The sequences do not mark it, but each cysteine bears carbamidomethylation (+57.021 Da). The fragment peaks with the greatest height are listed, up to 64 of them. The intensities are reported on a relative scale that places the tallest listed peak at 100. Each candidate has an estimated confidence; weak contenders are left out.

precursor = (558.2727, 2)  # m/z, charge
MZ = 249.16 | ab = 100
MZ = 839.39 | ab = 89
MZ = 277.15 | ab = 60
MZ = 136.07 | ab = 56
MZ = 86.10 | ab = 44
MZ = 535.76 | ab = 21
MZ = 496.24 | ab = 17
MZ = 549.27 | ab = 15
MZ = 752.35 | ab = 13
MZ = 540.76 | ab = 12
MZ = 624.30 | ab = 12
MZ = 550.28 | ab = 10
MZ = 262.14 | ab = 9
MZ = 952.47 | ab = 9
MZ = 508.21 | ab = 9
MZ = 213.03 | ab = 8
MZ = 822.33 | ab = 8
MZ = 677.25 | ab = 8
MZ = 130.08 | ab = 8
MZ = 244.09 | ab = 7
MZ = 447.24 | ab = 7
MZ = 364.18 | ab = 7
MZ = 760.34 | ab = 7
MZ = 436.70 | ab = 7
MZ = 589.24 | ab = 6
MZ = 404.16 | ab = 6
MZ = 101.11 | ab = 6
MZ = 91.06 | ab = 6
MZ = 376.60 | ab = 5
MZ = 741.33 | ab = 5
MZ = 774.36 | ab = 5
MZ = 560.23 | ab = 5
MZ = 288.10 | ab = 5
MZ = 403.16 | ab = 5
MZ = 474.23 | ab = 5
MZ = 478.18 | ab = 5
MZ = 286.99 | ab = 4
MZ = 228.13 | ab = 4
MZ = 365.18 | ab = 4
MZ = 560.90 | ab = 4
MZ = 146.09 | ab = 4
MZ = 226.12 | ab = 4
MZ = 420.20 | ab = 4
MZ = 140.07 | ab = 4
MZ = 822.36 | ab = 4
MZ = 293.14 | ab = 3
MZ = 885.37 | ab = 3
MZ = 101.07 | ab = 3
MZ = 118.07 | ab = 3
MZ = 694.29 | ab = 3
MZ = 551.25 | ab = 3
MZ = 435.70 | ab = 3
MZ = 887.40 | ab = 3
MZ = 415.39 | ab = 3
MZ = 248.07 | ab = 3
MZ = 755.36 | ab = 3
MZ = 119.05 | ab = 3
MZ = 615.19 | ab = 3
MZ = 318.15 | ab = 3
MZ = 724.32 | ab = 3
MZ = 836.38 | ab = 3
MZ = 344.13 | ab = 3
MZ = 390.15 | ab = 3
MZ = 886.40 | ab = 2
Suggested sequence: YISQQYADK
Certainty: near certain, 99%
Alternatives: none
PTMs: none; Elemental formula: C50H74N12O17; Calculated mass: 1114.5295 Da; Precursor mass error: +1.2 ppm; Intensity explained: 65%; Bonds covered: 6 of 8; Measured neutral mass: 1114.531 Da; Stretches of unproven order: Y6-A7, D8-K9
Fragment assignments: 262.14 (y2), 496.24 (y4), 624.30 (y5), 752.35 (y6), 839.39 (y7), 420.20 (y7 2+), 952.47 (y8), 277.15 (b2), 364.18 (b3), 822.36 (y7-NH3), 474.23 (b4-H2O), 836.38 (b7-H2O), 249.16 (a2), 549.27 (p-H2O 2+), 86.10 (immonium L/I), 101.11 (immonium K), 136.07 (immonium Y)

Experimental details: The sample analysed here came from Morus alba. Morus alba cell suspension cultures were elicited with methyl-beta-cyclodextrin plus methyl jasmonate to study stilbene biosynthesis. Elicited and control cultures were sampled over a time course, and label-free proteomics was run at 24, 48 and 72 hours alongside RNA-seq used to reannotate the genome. Recorded for this sample: material: suspension culture cells; extract: total protein, phenol extraction, tryptic digest. Proteins were subjected to digestion with trypsin. Peptides were fragmented with CID and the spectra were recorded on 6550 iFunnel Q-TOF LC/MS.